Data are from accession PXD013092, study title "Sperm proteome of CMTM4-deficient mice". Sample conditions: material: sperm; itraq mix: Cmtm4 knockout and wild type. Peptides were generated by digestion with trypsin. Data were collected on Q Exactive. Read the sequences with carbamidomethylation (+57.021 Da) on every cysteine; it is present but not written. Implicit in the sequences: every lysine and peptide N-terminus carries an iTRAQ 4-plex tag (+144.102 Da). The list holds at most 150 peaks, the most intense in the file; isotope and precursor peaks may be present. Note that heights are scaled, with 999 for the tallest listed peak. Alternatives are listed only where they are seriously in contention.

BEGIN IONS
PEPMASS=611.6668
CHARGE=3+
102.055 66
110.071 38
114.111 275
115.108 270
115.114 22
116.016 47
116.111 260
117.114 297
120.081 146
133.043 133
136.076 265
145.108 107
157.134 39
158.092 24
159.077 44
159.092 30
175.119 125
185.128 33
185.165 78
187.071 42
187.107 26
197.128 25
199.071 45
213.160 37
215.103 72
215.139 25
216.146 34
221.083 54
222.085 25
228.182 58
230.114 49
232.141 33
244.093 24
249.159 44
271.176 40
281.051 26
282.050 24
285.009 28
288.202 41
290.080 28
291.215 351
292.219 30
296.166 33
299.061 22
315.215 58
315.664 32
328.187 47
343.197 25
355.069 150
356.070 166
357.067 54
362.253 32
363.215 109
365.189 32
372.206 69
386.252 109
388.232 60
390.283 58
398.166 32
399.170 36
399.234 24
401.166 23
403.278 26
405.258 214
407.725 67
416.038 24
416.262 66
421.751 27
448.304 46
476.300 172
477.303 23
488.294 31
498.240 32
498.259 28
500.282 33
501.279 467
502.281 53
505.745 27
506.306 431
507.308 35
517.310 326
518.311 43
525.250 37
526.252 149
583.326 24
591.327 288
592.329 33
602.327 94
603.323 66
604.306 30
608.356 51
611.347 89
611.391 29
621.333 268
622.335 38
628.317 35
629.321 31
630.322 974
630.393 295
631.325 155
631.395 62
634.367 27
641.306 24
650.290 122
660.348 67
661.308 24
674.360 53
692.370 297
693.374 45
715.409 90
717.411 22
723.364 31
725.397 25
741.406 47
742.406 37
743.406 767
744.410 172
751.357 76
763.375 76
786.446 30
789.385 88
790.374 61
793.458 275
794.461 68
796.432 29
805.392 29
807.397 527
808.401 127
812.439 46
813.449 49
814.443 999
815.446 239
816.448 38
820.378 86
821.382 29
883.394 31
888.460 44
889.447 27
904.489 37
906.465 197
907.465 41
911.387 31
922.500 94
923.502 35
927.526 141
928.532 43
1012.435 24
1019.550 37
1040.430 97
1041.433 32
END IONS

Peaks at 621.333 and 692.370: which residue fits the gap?
Measured gap 71.037 versus residue mass 71.037: a match to alanine (A).

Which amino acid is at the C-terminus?
Lysine [K].

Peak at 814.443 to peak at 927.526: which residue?
The gap is 113.083, which matches leucine or isoleucine (L/I), residue mass 113.084.

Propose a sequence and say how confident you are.
1. GLADELALVDADTNK [99%]

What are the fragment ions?
b7 at 814.443, b5 at 630.322, b6 at 743.406, y6 at 807.397, b4 at 501.279, y3 at 506.306, y1 at 291.215, y5 at 692.370, tag reporter at 117.114, tag reporter at 114.111, tag reporter at 115.108, y4 at 621.333, tag reporter at 116.111, b7 13C at 815.446, y2 at 405.258, y7 at 906.465, b6 13C at 744.410, b5 13C at 631.325, b8 at 927.526, y6 13C at 808.401, b3 at 386.252, tag ion at 145.108, a5 at 602.327, a6 at 715.409, y6-H2O at 789.385, int(LV-CO) at 185.165, int(VD) at 215.103, imm(E) at 102.055, y4-H2O at 603.323, y6-NH3 at 790.374, y2-NH3 at 388.232, b2 at 315.215, y5-H2O at 674.360, b4 13C at 502.281, int(LVD) at 328.187, y5 13C at 693.374, y7-H2O at 888.460, int(AD-CO) at 159.077, b8 13C at 928.532, int(AD) at 187.071, y7 13C at 907.465, int(LA-CO) at 157.134, b7 13C2 at 816.448, y4 13C at 622.335, int(LV) at 213.160, y8 at 1019.550, y3 13C at 507.308, int(LA) at 185.128, y3-H2O at 488.294, y4-NH3 at 604.306, a7 at 786.446, y1 13C at 292.219, b7-H2O at 796.432, y7-NH3 at 889.447, int(VD-CO) at 187.107, b6-H2O at 725.397, int(VDAD) at 401.166, tag reporter at 115.114

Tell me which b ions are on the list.
b2, b3, b4, b5, b6, b7 and b8.

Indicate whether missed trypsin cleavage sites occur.
The peptide contains none.

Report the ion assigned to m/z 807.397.
m/z 807.397 = y6; the last 6 residues (DADTNK), charge 1+.